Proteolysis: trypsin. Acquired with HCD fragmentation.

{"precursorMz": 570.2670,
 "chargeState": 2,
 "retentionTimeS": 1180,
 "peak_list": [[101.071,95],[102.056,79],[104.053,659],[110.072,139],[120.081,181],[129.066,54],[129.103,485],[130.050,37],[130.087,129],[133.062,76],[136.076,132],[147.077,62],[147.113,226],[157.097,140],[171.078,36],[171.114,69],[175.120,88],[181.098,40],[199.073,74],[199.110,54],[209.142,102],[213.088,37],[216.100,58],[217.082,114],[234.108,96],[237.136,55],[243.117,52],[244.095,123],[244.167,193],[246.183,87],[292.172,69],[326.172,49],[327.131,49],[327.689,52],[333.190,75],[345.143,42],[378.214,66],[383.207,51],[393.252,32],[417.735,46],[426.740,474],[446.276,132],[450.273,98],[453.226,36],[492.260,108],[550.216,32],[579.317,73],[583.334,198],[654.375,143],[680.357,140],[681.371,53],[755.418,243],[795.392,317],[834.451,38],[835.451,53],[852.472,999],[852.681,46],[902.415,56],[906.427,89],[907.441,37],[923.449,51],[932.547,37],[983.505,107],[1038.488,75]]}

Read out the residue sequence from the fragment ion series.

Precursor m/z = 570.2670, charge = 2+, neutral mass = 1138.519 Da.

y-ion series, C-terminus onward, starting at 19.018 (water plus a proton):
y1 147.113: +128.095 = K
y2 246.183: +99.070 = V
y3 393.252: +147.069 = F
y4 450.273: +57.021 = G
y5 579.317: +129.044 = E
y6 680.357: +101.040 = T
y7 795.392: +115.035 = D
y8 923.449: +128.057 = Q
y9 1038.488: +115.039 = possibly D
Last y -> MH+ (whole peptide): 101.04 = T

Starting from a proton (1.007), the b series reads from the N-terminus:
b2 217.082: +216.075 = a gap that fits C + L/I, or D + T, or E + S (order open)
b3 345.143: +128.061 = Q

Sequence with mass gaps: T[115.039]QDTEGFVK.

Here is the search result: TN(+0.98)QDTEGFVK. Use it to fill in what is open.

115.039 = N(+0.98) (calculated 115.027)
The peptide's calculated mass is 1138.514 Da.

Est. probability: 0.99
Peak annotations: [(101.071, "immonium Q"), (102.056, "immonium E"), (120.081, "immonium F"), (129.103, "y1-H2O"), (130.087, "y1-NH3"), (147.113, "y1"), (199.073, "b2-H2O"), (217.082, "b2"), (246.183, "y2"), (327.131, "b3-H2O"), (345.143, "b3"), (393.252, "y3"), (450.273, "y4"), (453.226, "y8-H2O++"), (579.317, "y5"), (680.357, "y6"), (795.392, "y7"), (906.427, "y8-NH3"), (923.449, "y8"), (1038.488, "y9")]